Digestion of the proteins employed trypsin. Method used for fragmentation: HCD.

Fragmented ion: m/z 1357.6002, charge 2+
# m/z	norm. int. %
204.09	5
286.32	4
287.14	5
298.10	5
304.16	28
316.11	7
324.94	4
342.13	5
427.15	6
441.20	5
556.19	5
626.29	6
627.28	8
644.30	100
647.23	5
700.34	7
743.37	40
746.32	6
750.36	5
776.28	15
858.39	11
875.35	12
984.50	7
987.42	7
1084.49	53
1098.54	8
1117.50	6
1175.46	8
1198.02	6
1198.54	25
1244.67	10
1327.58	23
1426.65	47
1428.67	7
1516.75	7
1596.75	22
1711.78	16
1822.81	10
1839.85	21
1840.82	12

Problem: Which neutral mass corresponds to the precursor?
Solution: First m/z − 1.00728, then × 2: 2713.186 Da.

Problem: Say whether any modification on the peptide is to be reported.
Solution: No, nothing to report.

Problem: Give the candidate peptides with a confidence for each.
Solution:
* MAEGEEEVQDGIVENPEDVPQDER, 99%

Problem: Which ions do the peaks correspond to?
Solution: y2 +ER = 304.16 | y5 +PQD = 644.30 | y6 +V = 743.37 | y7 +D = 858.39 | y9 +PE = 1084.49 | y10 +N = 1198.54 | y11 +E = 1327.58 | y12 +V = 1426.65 | y14 +GI = 1596.75 | y15 +D = 1711.78 | y16 +Q = 1839.85 | b6 = 647.23 | b7 +E = 776.28 | b8 +V = 875.35 | b11 +QDG = 1175.46 | y2-NH3 = 287.14 | y5-H2O = 626.29 | y5-NH3 = 627.28 | y16-NH3 = 1822.81 | int. EGE-H2O = 298.10 | int. EGE = 316.11 | int. PEDV = 441.20